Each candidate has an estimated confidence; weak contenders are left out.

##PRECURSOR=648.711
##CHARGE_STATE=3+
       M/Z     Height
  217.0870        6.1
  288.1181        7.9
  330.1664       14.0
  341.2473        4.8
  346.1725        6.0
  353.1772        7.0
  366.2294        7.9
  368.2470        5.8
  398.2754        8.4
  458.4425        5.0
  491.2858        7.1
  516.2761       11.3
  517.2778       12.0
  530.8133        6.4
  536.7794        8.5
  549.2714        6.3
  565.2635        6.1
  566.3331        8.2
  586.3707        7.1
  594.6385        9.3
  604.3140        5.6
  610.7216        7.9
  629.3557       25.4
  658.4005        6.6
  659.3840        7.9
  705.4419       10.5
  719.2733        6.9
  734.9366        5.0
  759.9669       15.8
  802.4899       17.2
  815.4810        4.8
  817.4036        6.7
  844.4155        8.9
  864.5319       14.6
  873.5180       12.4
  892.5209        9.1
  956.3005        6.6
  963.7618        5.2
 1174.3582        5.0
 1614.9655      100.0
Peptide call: SELPIRPVAPAALLANPSK (0.90)
Modifications: none; Monoisotopic mass: 1943.1204 Da; Bond coverage: 8 of 18; Residues whose order the peaks leave open: S1-E2, P4-V8, A12-L13, A15-K19
Matched peaks:
516.28 → y5
629.36 → y6
491.29 → y10++
1614.97 → y16
864.53 → y17++
330.17 → b3
892.52 → b8
530.81 → b10++
566.33 → b11++
658.40 → b13++

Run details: Species of origin: Mus musculus. Sample details: material: sperm from caudal epididymis; time: 8 weeks old; multiplexed genotypes: Tmem232 knockout and wild type. The proteins were cleaved with trypsin. Measurements were performed with timsTOF Pro as the instrument. Fragments with a clear isotope pattern were recalculated as singly charged ions.